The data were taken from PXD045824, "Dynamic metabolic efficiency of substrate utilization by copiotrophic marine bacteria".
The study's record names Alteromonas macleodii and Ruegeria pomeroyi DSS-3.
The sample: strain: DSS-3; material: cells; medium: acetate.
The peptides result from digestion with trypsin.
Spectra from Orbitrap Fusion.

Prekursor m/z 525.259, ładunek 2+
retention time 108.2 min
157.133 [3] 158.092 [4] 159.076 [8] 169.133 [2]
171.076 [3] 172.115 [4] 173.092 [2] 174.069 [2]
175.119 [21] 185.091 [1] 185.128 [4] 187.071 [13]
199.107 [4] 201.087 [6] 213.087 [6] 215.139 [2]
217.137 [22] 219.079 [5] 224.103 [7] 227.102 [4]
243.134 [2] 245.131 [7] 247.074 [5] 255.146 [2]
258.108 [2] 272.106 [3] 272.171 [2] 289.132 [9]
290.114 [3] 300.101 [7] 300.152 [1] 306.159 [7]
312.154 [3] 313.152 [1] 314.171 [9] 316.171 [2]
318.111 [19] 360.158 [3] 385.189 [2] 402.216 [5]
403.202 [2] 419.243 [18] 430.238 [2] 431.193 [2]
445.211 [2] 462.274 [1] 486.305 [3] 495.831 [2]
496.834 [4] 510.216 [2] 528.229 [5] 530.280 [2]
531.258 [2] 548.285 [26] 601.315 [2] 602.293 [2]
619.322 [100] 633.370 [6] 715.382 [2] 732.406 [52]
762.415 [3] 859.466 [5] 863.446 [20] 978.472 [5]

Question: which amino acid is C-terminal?
Arginine (R).

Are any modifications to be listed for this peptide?
No, there is none to report.

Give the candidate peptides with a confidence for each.
ADMLAELMR
Probability correct: 99%

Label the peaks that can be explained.
157.133 -> internal-LA-CO, 158.092 -> y_1-NH3, 159.076 -> a_2, 173.092 -> internal-AE-CO, 175.119 -> y_1, 185.128 -> internal-LA, 187.071 -> b_2, 201.087 -> internal-AE, 215.139 -> internal-EL-CO, 217.137 -> internal-ML-CO, 219.079 -> internal-DM-CO, 243.134 -> internal-EL, 245.131 -> internal-ML, 247.074 -> internal-DM, 289.132 -> y_2-NH3, 290.114 -> a_3, 300.101 -> b_3-H2O, 306.159 -> y_2, 314.171 -> internal-LAE, 316.171 -> internal-MLA, 318.111 -> b_3, 360.158 -> internal-DML, 402.216 -> y_3-NH3, 403.202 -> a_4, 419.243 -> y_3, 431.193 -> b_4, 445.211 -> internal-MLAE, 530.280 -> y_4-H2O, 531.258 -> y_4-NH3, 548.285 -> y_4, 601.315 -> y_5-H2O, 602.293 -> y_5-NH3, 619.322 -> y_5, 715.382 -> y_6-NH3, 732.406 -> y_6, 863.446 -> y_7, 978.472 -> y_8
Likely interfering peptide: PDVTDIAPEFTLPR, 3+, precursor 524.27. Ions: 213.087 -> b_2, 272.171 -> y_2, 312.154 -> b_3, 486.305 -> y_4, 528.229 -> b_5, 633.370 -> y_5, 762.415 -> y_6, 859.466 -> y_7